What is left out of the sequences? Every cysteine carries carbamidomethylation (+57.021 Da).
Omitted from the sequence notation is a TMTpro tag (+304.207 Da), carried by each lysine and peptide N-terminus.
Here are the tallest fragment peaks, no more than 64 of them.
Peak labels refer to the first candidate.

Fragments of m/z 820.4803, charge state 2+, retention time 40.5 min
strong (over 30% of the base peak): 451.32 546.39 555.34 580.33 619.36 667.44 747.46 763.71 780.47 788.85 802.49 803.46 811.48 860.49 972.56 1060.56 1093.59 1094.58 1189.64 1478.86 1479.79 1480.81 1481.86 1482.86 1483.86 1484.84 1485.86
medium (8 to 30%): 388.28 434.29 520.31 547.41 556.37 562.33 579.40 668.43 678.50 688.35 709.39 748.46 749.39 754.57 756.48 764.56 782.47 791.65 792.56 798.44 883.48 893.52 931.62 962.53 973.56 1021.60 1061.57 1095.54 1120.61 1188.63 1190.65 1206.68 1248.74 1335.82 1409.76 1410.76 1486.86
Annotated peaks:
* 451.32 = y1 +K
* 580.33 = y2 +E
* 709.39 = y3 +E
* 780.47 = y4 +A
* 893.52 = y5 +I
* 1021.60 = y6 +Q
* 1120.61 = y7 +V
* 1248.74 = y8 +Q
* 520.31 = b2 +SQ
* 619.36 = b3 +V
* 747.46 = b4 +Q
* 860.49 = b5 +I
* 931.62 = b6 +A
* 1060.56 = b7 +E
* 1189.64 = b8 +E
* 434.29 = y1-NH3
* 562.33 = y2-H2O
* 811.48 = parent-H2O²⁺
* 748.46 = b4 13C
* 1190.65 = b8 13C
Candidate: SQVQIAEEK (prob. 99%)
Modified residues: only the fixed ones
Theoretical neutral mass: 1638.9438 Da
Matched intensity: 28%
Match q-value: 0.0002
Protein match: Protein piccolo (PCLO, Q9Y6V0)
Protein positions: 1267-1275
Species: Homo sapiens
Observed mass: 1638.946 Da

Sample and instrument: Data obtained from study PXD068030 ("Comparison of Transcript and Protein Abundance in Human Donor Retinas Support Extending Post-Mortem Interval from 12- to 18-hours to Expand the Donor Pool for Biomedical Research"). Sampled organism(s): Homo sapiens. Sample details: material: retina (macular punch inferior to fovea); mixed in multiplex: post-mortem interval 12 h and 18 h, 7 donors; fraction: high pH fraction 21% acetonitrile. Proteins were cut into peptides with trypsin. Precursors were fragmented using CID; instrument: Orbitrap Eclipse. Fragment m/z values are accurate only to about 0.5.